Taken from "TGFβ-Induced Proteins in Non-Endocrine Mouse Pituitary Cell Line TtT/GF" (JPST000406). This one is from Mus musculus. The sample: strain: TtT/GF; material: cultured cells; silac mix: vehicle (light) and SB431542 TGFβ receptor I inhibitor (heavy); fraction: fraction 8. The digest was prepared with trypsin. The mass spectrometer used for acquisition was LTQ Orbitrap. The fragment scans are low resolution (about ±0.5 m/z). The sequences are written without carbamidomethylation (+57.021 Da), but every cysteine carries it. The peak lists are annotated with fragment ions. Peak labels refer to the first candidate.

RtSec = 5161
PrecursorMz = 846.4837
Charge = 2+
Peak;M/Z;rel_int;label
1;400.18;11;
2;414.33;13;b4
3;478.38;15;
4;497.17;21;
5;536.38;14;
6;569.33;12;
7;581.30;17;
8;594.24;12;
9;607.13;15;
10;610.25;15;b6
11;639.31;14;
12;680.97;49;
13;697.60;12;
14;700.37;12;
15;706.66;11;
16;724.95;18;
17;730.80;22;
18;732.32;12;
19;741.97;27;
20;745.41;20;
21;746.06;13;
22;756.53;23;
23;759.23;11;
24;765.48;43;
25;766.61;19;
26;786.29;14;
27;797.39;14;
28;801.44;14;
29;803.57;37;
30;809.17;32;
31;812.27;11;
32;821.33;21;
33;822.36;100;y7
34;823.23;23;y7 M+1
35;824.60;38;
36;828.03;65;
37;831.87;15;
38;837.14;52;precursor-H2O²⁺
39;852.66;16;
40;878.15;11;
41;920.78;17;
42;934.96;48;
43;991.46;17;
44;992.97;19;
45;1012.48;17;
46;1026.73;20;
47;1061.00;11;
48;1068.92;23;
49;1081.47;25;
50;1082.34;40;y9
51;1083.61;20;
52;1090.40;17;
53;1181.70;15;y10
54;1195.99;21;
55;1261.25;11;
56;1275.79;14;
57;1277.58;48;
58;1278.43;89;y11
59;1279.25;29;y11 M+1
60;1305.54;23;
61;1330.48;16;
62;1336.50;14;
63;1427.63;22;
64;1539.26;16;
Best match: LGDQPVFLPTQMLVK(+6) (0.30)
Neutral mass: 1690.953 Da